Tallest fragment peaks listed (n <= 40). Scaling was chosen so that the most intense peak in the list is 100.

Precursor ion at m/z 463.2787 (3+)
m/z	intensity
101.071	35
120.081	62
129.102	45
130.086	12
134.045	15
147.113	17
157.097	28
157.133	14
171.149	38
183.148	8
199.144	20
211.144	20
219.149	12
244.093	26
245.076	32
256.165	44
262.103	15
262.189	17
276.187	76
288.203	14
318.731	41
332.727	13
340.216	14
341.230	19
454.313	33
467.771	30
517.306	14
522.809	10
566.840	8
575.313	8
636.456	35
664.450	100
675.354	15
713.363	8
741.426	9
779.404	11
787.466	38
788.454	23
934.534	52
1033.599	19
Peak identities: 120.08: Imm-F, 129.10: a2, 130.09: y1-NH3, 147.11: y1, 157.10: b2, 256.17: b3, 467.77: y8^2, 517.31: y9^2, 566.84: y10^2, 787.47: y7, 934.53: y8, 1033.60: y9
Rank 1: VGVVVFGNDKLIK
Posterior probability: 0.99
Runners-up: none
Modified residues: none
Calculated monoisotopic mass: 1386.8235 Da
Mass error: -6.6 ppm
Share of listed intensity explained: 35%
Cleavages seen: 6 of 12
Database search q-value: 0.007
Protein match: ATP synthase subunit alpha (PMEA_00011103, A0AAU9VMV7)
Location: 114-126
Neutral mass: 1386.814 Da
Residues whose order the peaks leave open: V1-G2, G7-I12

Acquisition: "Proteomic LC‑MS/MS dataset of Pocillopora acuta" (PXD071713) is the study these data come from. Species: Pocillopora acuta. Peptides were produced with trypsin as the protease. Acquisition details: instrument Q Exactive HF, fragmentation HCD.